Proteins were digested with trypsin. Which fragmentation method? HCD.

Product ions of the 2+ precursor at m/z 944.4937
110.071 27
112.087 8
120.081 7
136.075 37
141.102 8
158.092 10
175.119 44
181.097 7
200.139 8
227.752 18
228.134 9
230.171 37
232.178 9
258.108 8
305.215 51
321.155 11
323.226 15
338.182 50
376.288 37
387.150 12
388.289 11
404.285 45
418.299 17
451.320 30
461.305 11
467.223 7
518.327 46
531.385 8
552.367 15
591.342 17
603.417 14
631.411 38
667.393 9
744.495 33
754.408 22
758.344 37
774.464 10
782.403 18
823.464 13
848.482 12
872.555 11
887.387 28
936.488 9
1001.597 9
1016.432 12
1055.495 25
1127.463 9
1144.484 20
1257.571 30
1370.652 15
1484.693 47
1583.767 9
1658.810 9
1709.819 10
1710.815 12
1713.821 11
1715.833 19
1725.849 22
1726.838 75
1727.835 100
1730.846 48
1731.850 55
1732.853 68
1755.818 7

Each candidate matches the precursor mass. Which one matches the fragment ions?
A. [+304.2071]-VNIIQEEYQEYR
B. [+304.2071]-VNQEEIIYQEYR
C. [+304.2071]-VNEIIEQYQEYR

Final answer: A, [+304.2071]-VNIIQEEYQEYR.

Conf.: 99%
Marked peaks: R-NH3 immonium 112.087 | Y immonium 136.075 | y1-NH3+ 158.092 | y1+ 175.119 | whole tag 305.215 | y2-NH3+ 321.155 | y2+ 338.182 | a1+ 376.288 | QEE internal 387.150 | b1+ 404.285 | y3+ 467.223 | b2+ 518.327 | a3+ 603.417 | b3+ 631.411 | b4+ 744.495 | y5+ 758.344 | b5+ 872.555 | y6+ 887.387 | b6+ 1001.597 | y7+ 1016.432 | y8-NH3+ 1127.463 | y8+ 1144.484 | y9+ 1257.571 | y10+ 1370.652 | y11+ 1484.693